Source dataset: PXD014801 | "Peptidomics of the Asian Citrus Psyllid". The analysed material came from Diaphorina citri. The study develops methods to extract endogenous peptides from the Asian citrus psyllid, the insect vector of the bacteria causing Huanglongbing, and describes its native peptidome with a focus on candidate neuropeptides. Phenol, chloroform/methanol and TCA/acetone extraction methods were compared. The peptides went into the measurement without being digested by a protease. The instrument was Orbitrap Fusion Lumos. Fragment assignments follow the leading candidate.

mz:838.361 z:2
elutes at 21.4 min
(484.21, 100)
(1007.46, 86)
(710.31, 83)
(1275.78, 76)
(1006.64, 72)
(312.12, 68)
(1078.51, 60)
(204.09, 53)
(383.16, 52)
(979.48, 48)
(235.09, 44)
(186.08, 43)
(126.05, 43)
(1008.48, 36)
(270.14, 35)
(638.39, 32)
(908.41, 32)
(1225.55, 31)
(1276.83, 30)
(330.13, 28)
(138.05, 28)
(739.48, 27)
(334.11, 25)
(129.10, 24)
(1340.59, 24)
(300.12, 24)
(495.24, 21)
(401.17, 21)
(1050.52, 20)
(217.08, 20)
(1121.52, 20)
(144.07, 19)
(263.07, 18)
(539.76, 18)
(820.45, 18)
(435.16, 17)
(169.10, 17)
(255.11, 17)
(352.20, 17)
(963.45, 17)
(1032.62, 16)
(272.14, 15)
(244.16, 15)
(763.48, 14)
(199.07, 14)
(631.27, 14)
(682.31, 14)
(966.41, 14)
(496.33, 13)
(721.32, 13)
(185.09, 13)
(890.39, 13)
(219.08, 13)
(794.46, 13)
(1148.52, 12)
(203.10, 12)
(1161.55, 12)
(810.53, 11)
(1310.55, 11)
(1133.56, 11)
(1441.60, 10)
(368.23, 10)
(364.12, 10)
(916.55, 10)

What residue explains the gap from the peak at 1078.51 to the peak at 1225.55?
Observed 147.04, residue mass 147.04, matched to methionine (M) with oxidation.

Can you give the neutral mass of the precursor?
Using (m/z − 1.00728) × 2, the mass is 1674.707 Da.

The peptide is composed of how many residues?
A total of 15 residues.

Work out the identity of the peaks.
y_2-H2O	217.08
y_2	235.09
b_2-NH3	255.11
b_2	272.14
int. AM[+15.9949]D	334.11
int. M[+15.9949]DT	364.12
int. AM[+15.9949]DT	435.16
b_4	484.21
b_9-H2O(2+)	495.24
b_10(2+)	539.76
int. PTVAM[+15.9949]D	631.27
a_6	682.31
b_6	710.31
b_13(2+)	721.32
b_8	908.41
y_9	966.41
a_10	1050.52
b_10	1078.51
b_11-CH4SO	1161.55
b_11	1225.55
y_13-CH4SO	1340.59

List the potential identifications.
DRPDPEPTVAM[+15.9949]DTTD (99%)

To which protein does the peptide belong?
Proteasome subunit alpha type (LOC103512304, A0A3Q0IZJ2), residues 263 to 277.

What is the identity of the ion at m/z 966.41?
m/z 966.41 = y_9; the last 9 residues (PTVAMDTTD), charge 1+.

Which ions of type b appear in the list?
b2, b4, b6, b8, b10, b11 and b13.